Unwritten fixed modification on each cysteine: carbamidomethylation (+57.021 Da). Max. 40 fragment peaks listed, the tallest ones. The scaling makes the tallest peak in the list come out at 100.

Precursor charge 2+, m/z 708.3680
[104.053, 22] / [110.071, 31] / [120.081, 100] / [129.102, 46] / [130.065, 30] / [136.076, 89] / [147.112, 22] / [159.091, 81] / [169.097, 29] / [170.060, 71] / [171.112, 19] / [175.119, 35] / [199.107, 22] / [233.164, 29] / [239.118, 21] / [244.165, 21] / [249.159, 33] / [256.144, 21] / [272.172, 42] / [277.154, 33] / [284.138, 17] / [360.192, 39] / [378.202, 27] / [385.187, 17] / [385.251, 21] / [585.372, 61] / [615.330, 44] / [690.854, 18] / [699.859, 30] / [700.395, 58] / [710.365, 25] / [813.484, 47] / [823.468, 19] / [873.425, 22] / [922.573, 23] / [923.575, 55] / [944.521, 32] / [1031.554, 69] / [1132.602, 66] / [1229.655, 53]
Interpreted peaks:
mz,ion
175.119,y1
272.172,y2
385.251,y3
585.372,y5
700.395,y6
813.484,y7
944.521,y8
1031.554,y9
1132.602,y10
1229.655,y11
615.330,y11++
284.138,b2
385.187,b3
256.144,a2
699.859,precursor-NH3++
171.112,int. PT-CO
199.107,int. PT
104.053,imm(M)
159.091,imm(W)
Likeliest peptide: WPTSMLDSILPR
Chance of being right: 0.99
Next best: none
Formula: C64H102N16O18S; Error: -4.5 ppm; Explained intensity: 49%; Backbone bonds with an ion: 10 of 11; Observed mass: 1414.721 Da; Order not shown by the fragments: S8-I9

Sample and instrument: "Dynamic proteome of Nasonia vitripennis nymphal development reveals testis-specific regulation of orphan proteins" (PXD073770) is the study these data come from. The sample was taken from Nasonia vitripennis. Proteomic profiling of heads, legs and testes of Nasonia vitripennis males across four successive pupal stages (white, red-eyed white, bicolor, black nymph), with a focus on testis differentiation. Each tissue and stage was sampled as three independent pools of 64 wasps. The digest was prepared with trypsin. MS/MS acquired on Q Exactive HF.